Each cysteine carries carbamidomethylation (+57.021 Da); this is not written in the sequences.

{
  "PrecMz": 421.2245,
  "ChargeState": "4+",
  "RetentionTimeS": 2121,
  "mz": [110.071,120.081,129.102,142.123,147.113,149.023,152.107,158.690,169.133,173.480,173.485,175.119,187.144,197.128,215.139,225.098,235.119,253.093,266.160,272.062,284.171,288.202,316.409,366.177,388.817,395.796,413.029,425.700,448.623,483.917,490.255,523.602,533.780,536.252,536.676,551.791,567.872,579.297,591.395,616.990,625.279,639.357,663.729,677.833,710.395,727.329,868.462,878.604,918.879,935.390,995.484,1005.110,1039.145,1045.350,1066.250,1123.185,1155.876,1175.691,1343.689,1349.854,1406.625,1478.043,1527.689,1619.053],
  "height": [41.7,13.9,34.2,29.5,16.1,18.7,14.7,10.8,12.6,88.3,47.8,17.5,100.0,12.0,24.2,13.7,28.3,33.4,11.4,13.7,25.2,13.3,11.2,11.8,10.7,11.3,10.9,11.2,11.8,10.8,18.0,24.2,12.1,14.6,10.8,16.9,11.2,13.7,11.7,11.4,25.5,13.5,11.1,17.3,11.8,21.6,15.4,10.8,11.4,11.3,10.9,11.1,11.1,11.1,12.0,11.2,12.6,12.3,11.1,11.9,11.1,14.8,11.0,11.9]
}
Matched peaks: 110.07 imm(H); 129.10 y1-18; 147.11 y1; 187.14 a2; 197.13 b2-18; 215.14 b2; 266.16 y2-18; 284.17 y2; 366.18 internal LDH; 523.60 y14^3; 551.79 y10^2; 639.36 y5; 677.83 y12^2; 710.40 y6; 868.46 y8
Match: LTLDHPHGTANQLHK (almost certain)
Mods: none | Elemental formula: C73H116N24O22 | Calculated mass: 1680.8696 Da | Cleavages seen: 9 of 14 | Protein match: Uncharacterized protein (CHLRE_12g513950v5, A8JHB2) | Position in protein: 341-355 | Species: Chlamydomonas reinhardtii | Stretches of unproven order: D4-H5, P6-H7, G8-T9, N11-L13

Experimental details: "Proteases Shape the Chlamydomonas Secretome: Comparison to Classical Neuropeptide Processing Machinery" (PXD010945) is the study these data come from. Sample origin: Chlamydomonas reinhardtii. Recorded for this sample: material: soluble secretome of mating gametes; extract: SDS-PAGE gel slice, tryptic digest. The enzyme used for digestion was trypsin. For these measurements the instrument was Orbitrap Fusion and fragmentation was done by HCD.